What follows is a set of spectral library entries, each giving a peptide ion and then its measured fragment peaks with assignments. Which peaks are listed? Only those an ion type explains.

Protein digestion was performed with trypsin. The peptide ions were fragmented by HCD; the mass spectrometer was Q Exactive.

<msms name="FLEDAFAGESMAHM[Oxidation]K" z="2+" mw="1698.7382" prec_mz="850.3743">
<peakList>
  <pt mz="120.0809" intensity="69" assignment="F immonium"/>
  <pt mz="129.1023" intensity="23" assignment="y1-H2O"/>
  <pt mz="147.1127" intensity="6" assignment="y1"/>
  <pt mz="187.0711" intensity="5" assignment="internal DA"/>
  <pt mz="219.1127" intensity="6" assignment="internal AF"/>
  <pt mz="233.1646" intensity="100" assignment="a2"/>
  <pt mz="243.1336" intensity="5" assignment="internal LE"/>
  <pt mz="245.0769" intensity="12" assignment="internal ED"/>
  <pt mz="261.1595" intensity="53" assignment="b2"/>
  <pt mz="294.1487" intensity="18" assignment="y2"/>
  <pt mz="298.1024" intensity="5" assignment="internal EDA-H2O"/>
  <pt mz="316.1142" intensity="24" assignment="internal EDA"/>
  <pt mz="334.1402" intensity="18" assignment="internal DAF"/>
  <pt mz="358.1608" intensity="20" assignment="internal LED"/>
  <pt mz="367.2091" intensity="21" assignment="y3-CH4SO"/>
  <pt mz="390.2014" intensity="6" assignment="b3"/>
  <pt mz="413.1978" intensity="4" assignment="y3-H2O"/>
  <pt mz="429.1988" intensity="12" assignment="internal LEDA"/>
  <pt mz="431.2068" intensity="20" assignment="y3"/>
  <pt mz="438.2453" intensity="12" assignment="y4-CH4SO"/>
  <pt mz="463.1826" intensity="13" assignment="internal EDAF"/>
  <pt mz="502.2444" intensity="16" assignment="y4"/>
  <pt mz="505.2273" intensity="19" assignment="b4"/>
  <pt mz="548.2731" intensity="14" assignment="a5"/>
  <pt mz="576.2667" intensity="14" assignment="b5"/>
  <pt mz="720.3126" intensity="13" assignment="y6"/>
  <pt mz="842.3819" intensity="33" assignment="y8-CH4SO"/>
  <pt mz="906.3786" intensity="39" assignment="y8"/>
  <pt mz="913.4188" intensity="43" assignment="y9-CH4SO"/>
  <pt mz="977.4182" intensity="47" assignment="y9"/>
  <pt mz="1060.4868" intensity="37" assignment="y10-CH4SO"/>
  <pt mz="1124.4852" intensity="29" assignment="y10"/>
  <pt mz="1131.5288" intensity="13" assignment="y11-CH4SO"/>
  <pt mz="1195.5142" intensity="12" assignment="y11"/>
  <pt mz="1246.5508" intensity="16" assignment="y12-CH4SO"/>
  <pt mz="1310.5533" intensity="11" assignment="y12"/>
  <pt mz="1375.6003" intensity="10" assignment="y13-CH4SO"/>
  <pt mz="1439.5912" intensity="6" assignment="y13"/>
</peakList>
</msms>
Posterior probability: 0.99

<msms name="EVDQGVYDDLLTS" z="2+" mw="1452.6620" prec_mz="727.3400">
<peakList>
  <pt mz="101.0714" intensity="12" assignment="Q immonium"/>
  <pt mz="102.0553" intensity="16" assignment="a1"/>
  <pt mz="106.0503" intensity="13" assignment="y1"/>
  <pt mz="136.0757" intensity="54" assignment="Y immonium"/>
  <pt mz="187.1439" intensity="12" assignment="internal LT-CO"/>
  <pt mz="189.0870" intensity="34" assignment="y2-H2O"/>
  <pt mz="197.1280" intensity="11" assignment="internal LT-H2O"/>
  <pt mz="201.1235" intensity="47" assignment="a2"/>
  <pt mz="207.0976" intensity="100" assignment="y2"/>
  <pt mz="211.1074" intensity="14" assignment="b2-H2O"/>
  <pt mz="215.1391" intensity="24" assignment="internal LT"/>
  <pt mz="229.1183" intensity="28" assignment="b2"/>
  <pt mz="244.0926" intensity="28" assignment="internal DQ"/>
  <pt mz="279.0974" intensity="8" assignment="internal YD"/>
  <pt mz="301.1136" intensity="10" assignment="internal DQG"/>
  <pt mz="302.1717" intensity="12" assignment="y3-H2O"/>
  <pt mz="326.1341" intensity="16" assignment="b3-H2O"/>
  <pt mz="343.1608" intensity="15" assignment="internal VDQ"/>
  <pt mz="344.1447" intensity="17" assignment="b3"/>
  <pt mz="394.1241" intensity="41" assignment="internal YDD"/>
  <pt mz="400.1821" intensity="14" assignment="internal VDQG"/>
  <pt mz="457.2295" intensity="8" assignment="internal DDLL"/>
  <pt mz="507.2100" intensity="10" assignment="internal YDDL"/>
  <pt mz="511.2152" intensity="28" assignment="b5-H2O"/>
  <pt mz="529.2249" intensity="16" assignment="b5"/>
  <pt mz="600.3008" intensity="7" assignment="a6"/>
  <pt mz="610.2833" intensity="16" assignment="b6-H2O"/>
  <pt mz="628.2944" intensity="17" assignment="b6"/>
  <pt mz="791.3541" intensity="7" assignment="b7"/>
  <pt mz="1021.4105" intensity="15" assignment="b9"/>
  <pt mz="1134.4907" intensity="7" assignment="b10"/>
</peakList>
</msms>
Posterior probability: 0.99

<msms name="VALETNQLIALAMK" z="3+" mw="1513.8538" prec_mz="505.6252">
<peakList>
  <pt mz="129.1022" intensity="36" assignment="y1-H2O"/>
  <pt mz="130.0862" intensity="23" assignment="y1-NH3"/>
  <pt mz="143.1177" intensity="59" assignment="a2"/>
  <pt mz="147.1126" intensity="45" assignment="y1"/>
  <pt mz="157.1333" intensity="38" assignment="internal AL-CO"/>
  <pt mz="171.1126" intensity="63" assignment="b2"/>
  <pt mz="185.1283" intensity="62" assignment="internal AL"/>
  <pt mz="198.0870" intensity="7" assignment="internal TN-H2O"/>
  <pt mz="199.1804" intensity="12" assignment="internal LI-CO"/>
  <pt mz="215.1387" intensity="17" assignment="internal LE-CO"/>
  <pt mz="216.0976" intensity="13" assignment="internal TN"/>
  <pt mz="227.1750" intensity="8" assignment="internal LI"/>
  <pt mz="243.1082" intensity="10" assignment="internal NQ"/>
  <pt mz="243.1335" intensity="25" assignment="internal LE"/>
  <pt mz="256.1651" intensity="46" assignment="internal ALA"/>
  <pt mz="260.1420" intensity="7" assignment="y2-H2O"/>
  <pt mz="278.1529" intensity="57" assignment="y2"/>
  <pt mz="284.1965" intensity="22" assignment="b3"/>
  <pt mz="298.2121" intensity="31" assignment="internal LIA"/>
  <pt mz="314.1705" intensity="9" assignment="internal ALE"/>
  <pt mz="344.1562" intensity="12" assignment="internal TNQ"/>
  <pt mz="344.1811" intensity="5" assignment="internal LET"/>
  <pt mz="349.1898" intensity="48" assignment="y3"/>
  <pt mz="369.2489" intensity="23" assignment="internal IALA"/>
  <pt mz="385.2442" intensity="5" assignment="a4"/>
  <pt mz="387.2052" intensity="12" assignment="internal ALAM"/>
  <pt mz="413.2390" intensity="19" assignment="b4"/>
  <pt mz="462.2739" intensity="37" assignment="y4"/>
  <pt mz="496.2764" intensity="10" assignment="b5-H2O"/>
  <pt mz="514.2873" intensity="8" assignment="b5"/>
  <pt mz="533.3109" intensity="96" assignment="y5"/>
  <pt mz="628.3293" intensity="9" assignment="b6"/>
  <pt mz="646.3953" intensity="100" assignment="y6"/>
  <pt mz="739.3620" intensity="11" assignment="b7-NH3"/>
  <pt mz="756.3880" intensity="21" assignment="b7"/>
  <pt mz="759.4783" intensity="27" assignment="y7"/>
  <pt mz="1102.6240" intensity="6" assignment="y10"/>
</peakList>
</msms>
Posterior probability: 0.99

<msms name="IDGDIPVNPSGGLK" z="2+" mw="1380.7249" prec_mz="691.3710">
<peakList>
  <pt mz="129.1022" intensity="9" assignment="y1-H2O"/>
  <pt mz="147.1125" intensity="4" assignment="y1"/>
  <pt mz="169.1332" intensity="7" assignment="internal PV-CO"/>
  <pt mz="173.0554" intensity="4" assignment="internal DG"/>
  <pt mz="197.1283" intensity="7" assignment="internal PV"/>
  <pt mz="201.1231" intensity="15" assignment="a2"/>
  <pt mz="229.1179" intensity="29" assignment="b2"/>
  <pt mz="286.1392" intensity="13" assignment="b3"/>
  <pt mz="288.0821" intensity="37" assignment="internal DGD"/>
  <pt mz="311.1707" intensity="14" assignment="internal PVN"/>
  <pt mz="373.1710" intensity="14" assignment="a4"/>
  <pt mz="374.2392" intensity="5" assignment="y4"/>
  <pt mz="383.1552" intensity="10" assignment="b4-H2O"/>
  <pt mz="401.1660" intensity="60" assignment="b4"/>
  <pt mz="412.2177" intensity="4" assignment="internal PSGGL"/>
  <pt mz="434.7475" intensity="9" assignment="y9(2+)"/>
  <pt mz="540.3131" intensity="3" assignment="y6-H2O"/>
  <pt mz="558.3239" intensity="39" assignment="y6"/>
  <pt mz="672.3665" intensity="20" assignment="y7"/>
  <pt mz="771.4356" intensity="5" assignment="y8"/>
  <pt mz="850.4750" intensity="3" assignment="y9-H2O"/>
  <pt mz="868.4873" intensity="100" assignment="y9"/>
  <pt mz="981.5728" intensity="6" assignment="y10"/>
  <pt mz="1153.6190" intensity="5" assignment="y12"/>
  <pt mz="1268.6462" intensity="4" assignment="y13"/>
</peakList>
</msms>
Posterior probability: 0.99